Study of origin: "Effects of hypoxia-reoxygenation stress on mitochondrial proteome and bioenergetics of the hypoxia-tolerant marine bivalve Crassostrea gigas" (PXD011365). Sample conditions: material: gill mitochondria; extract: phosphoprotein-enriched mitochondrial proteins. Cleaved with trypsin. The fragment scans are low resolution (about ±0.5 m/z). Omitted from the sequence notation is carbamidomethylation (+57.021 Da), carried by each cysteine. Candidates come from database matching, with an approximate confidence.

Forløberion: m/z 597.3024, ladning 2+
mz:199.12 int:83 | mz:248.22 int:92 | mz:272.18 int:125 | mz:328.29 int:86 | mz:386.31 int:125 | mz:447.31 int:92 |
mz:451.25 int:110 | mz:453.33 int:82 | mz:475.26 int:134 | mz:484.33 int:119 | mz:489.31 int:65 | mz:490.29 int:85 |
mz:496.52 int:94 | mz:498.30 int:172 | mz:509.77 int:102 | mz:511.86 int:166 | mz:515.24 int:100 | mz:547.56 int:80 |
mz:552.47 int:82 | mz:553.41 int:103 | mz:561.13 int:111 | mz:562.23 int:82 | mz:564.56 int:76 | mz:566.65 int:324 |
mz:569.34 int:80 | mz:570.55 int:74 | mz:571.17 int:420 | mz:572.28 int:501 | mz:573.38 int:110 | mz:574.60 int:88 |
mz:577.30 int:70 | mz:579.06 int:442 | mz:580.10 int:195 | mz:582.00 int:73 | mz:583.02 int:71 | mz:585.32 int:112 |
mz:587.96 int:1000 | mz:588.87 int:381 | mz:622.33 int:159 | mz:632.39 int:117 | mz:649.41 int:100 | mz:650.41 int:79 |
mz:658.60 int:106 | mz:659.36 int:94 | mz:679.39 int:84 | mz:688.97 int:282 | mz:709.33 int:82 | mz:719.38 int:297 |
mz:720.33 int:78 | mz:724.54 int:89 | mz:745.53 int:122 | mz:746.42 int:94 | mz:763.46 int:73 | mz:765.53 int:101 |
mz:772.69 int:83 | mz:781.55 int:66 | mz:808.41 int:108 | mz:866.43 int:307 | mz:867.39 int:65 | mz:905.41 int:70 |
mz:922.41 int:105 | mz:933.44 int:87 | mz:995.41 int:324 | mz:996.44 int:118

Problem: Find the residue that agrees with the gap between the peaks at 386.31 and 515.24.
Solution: The gap is 128.93, which matches glutamate (E), residue mass 129.04.

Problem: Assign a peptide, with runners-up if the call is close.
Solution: VVEFFGENPR, 0.99

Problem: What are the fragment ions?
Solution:
- y2, 272.18
- y3, 386.31
- y4, 515.24
- y5, 572.28
- y6, 719.38
- y7, 866.43
- y8, 995.41
- b2, 199.12
- b3, 328.29
- b4, 475.26
- b5, 622.33
- b6, 679.39
- b7, 808.41
- b8, 922.41
- y8-H2O 2+, 489.31
- b8-NH3, 905.41
- a4, 447.31
- y8 2+ or y4-NH3, 498.30
- precursor-H2O 2+, 587.96
- y5 isotope, 573.38
- y6 isotope, 720.33
- y7 isotope, 867.39
- y8 isotope, 996.44

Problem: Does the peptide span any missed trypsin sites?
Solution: There are none.